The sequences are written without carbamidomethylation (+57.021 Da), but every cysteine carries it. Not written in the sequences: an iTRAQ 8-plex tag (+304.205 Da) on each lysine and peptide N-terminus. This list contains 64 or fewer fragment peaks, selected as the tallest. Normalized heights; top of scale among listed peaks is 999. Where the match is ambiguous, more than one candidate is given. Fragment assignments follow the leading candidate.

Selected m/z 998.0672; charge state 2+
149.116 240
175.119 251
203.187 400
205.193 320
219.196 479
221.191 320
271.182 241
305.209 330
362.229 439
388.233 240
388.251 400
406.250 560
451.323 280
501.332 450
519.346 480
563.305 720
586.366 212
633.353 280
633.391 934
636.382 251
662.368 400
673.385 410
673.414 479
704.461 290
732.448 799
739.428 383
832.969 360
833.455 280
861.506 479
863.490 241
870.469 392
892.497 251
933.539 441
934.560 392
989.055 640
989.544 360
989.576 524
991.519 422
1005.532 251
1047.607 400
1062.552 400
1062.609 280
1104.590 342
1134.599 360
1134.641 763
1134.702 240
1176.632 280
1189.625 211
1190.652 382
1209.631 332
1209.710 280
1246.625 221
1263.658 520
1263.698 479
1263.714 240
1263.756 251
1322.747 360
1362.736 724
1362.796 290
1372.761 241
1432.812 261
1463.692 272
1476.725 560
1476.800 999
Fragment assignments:
m/z 175.119: y(1)
m/z 271.182: y(2)-NH3
m/z 501.332: b(2)-H2O
m/z 519.346: b(2)
m/z 586.366: y(6)
m/z 633.391: b(3)
m/z 704.461: a(4)
m/z 732.448: b(4)
m/z 861.506: b(5)
m/z 933.539: y(9)
m/z 989.055: prec-H2O²⁺
m/z 989.544: prec-NH3²⁺
m/z 1047.607: y(10)
m/z 1062.552: b(7)
m/z 1134.641: y(11)
m/z 1209.631: b(8)
m/z 1246.625: y(12)-NH3
m/z 1263.658: y(12)
m/z 1322.747: b(9)
m/z 1362.736: y(13)
m/z 1476.800: y(14)
Candidates, best first:
1) TLNVESNFISGAGILR	very high
Modifications: only the fixed ones
Elemental formula: C81[13C]7H147N24[15N]O27
Calculated mass: 1994.1103 Da
Precursor error: +4.8 ppm
Bonds covered: 10 of 15
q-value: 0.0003
Neutral mass: 1994.120 Da

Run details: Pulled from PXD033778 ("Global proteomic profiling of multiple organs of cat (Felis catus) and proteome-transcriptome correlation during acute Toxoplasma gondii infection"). The origin of the sample is Felis catus. Cats were orally infected with Toxoplasma gondii PRU cysts or given PBS, and six organs were harvested on day 7 post-infection. iTRAQ 8-plex proteomics compared infected and control cats in each organ. Sample details: time: 7 days post-infection. Proteolysis: trypsin. What were the spectra measured on? TripleTOF 5600.